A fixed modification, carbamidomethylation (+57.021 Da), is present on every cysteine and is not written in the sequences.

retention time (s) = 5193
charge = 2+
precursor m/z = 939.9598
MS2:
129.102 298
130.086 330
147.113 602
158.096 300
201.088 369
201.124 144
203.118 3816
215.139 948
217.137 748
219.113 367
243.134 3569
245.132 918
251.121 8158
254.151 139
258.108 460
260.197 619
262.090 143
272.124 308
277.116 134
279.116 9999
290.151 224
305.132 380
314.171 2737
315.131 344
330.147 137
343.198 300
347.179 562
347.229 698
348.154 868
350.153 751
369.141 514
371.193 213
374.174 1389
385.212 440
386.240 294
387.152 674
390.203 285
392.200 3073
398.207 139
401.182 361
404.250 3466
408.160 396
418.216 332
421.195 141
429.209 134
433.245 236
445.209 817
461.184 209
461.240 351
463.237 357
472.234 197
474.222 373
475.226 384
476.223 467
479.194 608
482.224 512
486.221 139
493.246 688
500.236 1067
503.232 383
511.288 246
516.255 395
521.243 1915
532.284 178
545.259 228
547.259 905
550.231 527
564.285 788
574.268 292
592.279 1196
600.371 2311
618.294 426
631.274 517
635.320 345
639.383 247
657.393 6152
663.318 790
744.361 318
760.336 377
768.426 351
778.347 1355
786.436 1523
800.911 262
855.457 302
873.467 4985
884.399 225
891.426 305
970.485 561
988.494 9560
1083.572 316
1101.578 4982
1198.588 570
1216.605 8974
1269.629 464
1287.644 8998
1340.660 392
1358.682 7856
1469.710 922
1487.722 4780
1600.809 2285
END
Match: FMLEAADIDSEGPVGSLK
How sure: firm, 99%
Modifications: none
Elemental formula: C82H131N19O29S
Calculated mass: 1877.9081 Da
Precursor error: -1.6 ppm
Share of listed intensity explained: 86%
Bond coverage: 15 of 17
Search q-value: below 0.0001
Observed mass: 1877.905 Da
Residues the ladder does not order: F1-M2, P13-V14
Peak assignments:
129.102 → y1-H2O+
130.086 → y1-NH3+
147.113 → y1+
201.088 → EA internal
201.124 → SL internal
215.139 → LE-CO internal
217.137 → ML-CO internal
243.134 → LE internal
245.132 → ML internal
251.121 → a2+
254.151 → GPV internal
258.108 → AAD internal
260.197 → y2+
272.124 → EAA internal
279.116 → b2+
314.171 → LEA internal
347.229 → y3+
371.193 → AADI internal
374.174 → MLE internal
386.240 → y4-H2O+
387.152 → EAAD internal
392.200 → b3+
404.250 → y4+
445.209 → MLEA internal
493.246 → a4+
503.232 → b4-H2O+
521.243 → b4+
564.285 → a5+
574.268 → b5-H2O+
592.279 → b5+
600.371 → y6+
635.320 → y13-H2O++
639.383 → y7-H2O+
657.393 → y7+
663.318 → b6+
744.361 → y15++
760.336 → b7-H2O+
768.426 → y8-H2O+
778.347 → b7+
786.436 → y8+
800.911 → y16++
855.457 → y9-H2O+
873.467 → y9+
891.426 → b8+
970.485 → y10-H2O+
988.494 → y10+
1083.572 → y11-H2O+
1101.578 → y11+
1198.588 → y12-H2O+
1216.605 → y12+
1269.629 → y13-H2O+
1287.644 → y13+
1340.660 → y14-H2O+
1358.682 → y14+
1469.710 → y15-H2O+
1487.722 → y15+
1600.809 → y16+

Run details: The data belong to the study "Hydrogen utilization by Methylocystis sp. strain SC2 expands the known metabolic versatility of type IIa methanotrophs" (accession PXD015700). Sample origin: Methylocystis hydrogenophila. Experimental condition: strain: SC2; material: cells. Enzymatic digestion was performed using trypsin. What were the spectra measured on? Q Exactive.